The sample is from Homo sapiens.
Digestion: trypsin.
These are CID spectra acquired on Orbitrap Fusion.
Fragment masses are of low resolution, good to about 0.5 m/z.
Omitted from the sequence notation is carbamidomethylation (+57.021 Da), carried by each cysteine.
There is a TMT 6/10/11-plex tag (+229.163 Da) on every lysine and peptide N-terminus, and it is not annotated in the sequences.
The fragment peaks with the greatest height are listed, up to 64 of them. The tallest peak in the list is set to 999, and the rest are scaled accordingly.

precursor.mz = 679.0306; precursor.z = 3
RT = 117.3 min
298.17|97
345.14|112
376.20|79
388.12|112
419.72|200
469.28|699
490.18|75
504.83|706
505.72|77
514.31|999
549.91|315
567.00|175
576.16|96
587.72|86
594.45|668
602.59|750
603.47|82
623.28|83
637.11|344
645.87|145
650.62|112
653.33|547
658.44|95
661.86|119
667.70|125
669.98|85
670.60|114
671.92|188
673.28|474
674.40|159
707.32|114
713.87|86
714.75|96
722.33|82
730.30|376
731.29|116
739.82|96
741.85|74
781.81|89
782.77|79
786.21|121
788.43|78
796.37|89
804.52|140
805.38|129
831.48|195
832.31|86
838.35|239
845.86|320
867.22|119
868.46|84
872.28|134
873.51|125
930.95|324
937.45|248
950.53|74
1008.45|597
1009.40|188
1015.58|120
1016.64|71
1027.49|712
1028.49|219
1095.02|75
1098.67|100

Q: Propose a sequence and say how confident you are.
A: SINYMVAPVTGNDVGIR
Assignment confidence: 0.99
Other candidates: nothing close

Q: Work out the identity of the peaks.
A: 345.14 [y3], 504.83 [b7++], 514.31 [y10++], 549.91 [y11++], 602.59 [b9++], 653.33 [b10++], 673.28 [y6], 674.40 [y6 M+1], 707.32 [b4], 730.30 [y7], 731.29 [y7 M+1], 796.37 [b13++], 831.48 [y8], 832.31 [y8 M+1], 838.35 [b5], 845.86 [b14++], 930.95 [b16++], 937.45 [b6], 1008.45 [b7], 1009.40 [b7 M+1], 1027.49 [y10], 1028.49 [y10 M+1], 1098.67 [y11]

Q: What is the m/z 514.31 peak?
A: That's y10++ at m/z 514.31, in other words the last 10 residues (PVTGNDVGIR), charge 2+.

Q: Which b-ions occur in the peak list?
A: b4, b5, b6, b7, b9, b10, b13, b14 and b16.

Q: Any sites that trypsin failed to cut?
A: The peptide contains none.

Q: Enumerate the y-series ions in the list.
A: y3, y6, y7, y8, y10 and y11.